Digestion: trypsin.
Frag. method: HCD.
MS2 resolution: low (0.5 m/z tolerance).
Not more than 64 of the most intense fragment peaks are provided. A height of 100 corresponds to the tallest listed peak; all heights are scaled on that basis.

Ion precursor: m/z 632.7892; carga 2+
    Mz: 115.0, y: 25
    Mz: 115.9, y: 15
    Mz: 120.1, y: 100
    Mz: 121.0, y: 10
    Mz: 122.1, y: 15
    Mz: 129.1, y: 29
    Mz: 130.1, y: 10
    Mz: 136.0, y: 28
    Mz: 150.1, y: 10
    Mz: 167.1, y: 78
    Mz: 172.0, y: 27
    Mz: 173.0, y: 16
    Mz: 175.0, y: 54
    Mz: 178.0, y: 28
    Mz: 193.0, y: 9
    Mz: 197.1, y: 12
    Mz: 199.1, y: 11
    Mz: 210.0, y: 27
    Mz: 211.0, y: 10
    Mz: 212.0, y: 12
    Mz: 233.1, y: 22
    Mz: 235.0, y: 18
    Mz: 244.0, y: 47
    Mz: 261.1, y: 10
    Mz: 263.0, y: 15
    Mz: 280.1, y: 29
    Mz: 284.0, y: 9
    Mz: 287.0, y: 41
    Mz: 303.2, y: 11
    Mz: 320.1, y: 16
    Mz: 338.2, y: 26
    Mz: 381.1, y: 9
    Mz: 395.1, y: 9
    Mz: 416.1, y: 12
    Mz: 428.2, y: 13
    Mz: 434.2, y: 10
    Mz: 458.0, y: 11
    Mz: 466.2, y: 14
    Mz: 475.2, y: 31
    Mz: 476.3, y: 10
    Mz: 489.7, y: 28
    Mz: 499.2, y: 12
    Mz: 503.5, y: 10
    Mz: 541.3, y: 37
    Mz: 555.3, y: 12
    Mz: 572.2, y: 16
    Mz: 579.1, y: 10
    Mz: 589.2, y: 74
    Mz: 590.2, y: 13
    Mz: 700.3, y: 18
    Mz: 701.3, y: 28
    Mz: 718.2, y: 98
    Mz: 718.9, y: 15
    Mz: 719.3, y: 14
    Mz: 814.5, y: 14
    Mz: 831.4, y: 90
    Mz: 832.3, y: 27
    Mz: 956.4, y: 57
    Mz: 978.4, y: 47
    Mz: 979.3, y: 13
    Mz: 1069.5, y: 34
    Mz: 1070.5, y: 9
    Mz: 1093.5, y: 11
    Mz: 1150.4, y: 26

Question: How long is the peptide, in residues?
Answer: Number of residues: 10.

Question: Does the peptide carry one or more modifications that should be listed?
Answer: Yes, it bears carbamylation on the N-terminus.

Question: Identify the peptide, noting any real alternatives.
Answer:
#1 [+43.0058]-AGDFLENHYR [strong]

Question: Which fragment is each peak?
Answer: 175.0 y1, 338.2 y2, 475.2 y3, 589.2 y4, 718.2 y5, 831.4 y6, 978.4 y7, 489.7 y7²⁺, 1093.5 y8, 1150.4 y9, 115.0 b1, 172.0 b2, 287.0 b3, 434.2 b4, 320.1 y2-H2O, 572.2 y4-NH3, 701.3 y5-NH3, 416.1 b4-H2O, 120.1 Imm-F, 136.0 Imm-Y, 476.3 y3+i, 590.2 y4+i, 832.3 y6+i, 979.3 y7+i

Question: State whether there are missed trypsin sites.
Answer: No, none.

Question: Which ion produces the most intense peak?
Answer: m/z 120.1 = Imm-F; the immonium ion of phenylalanine.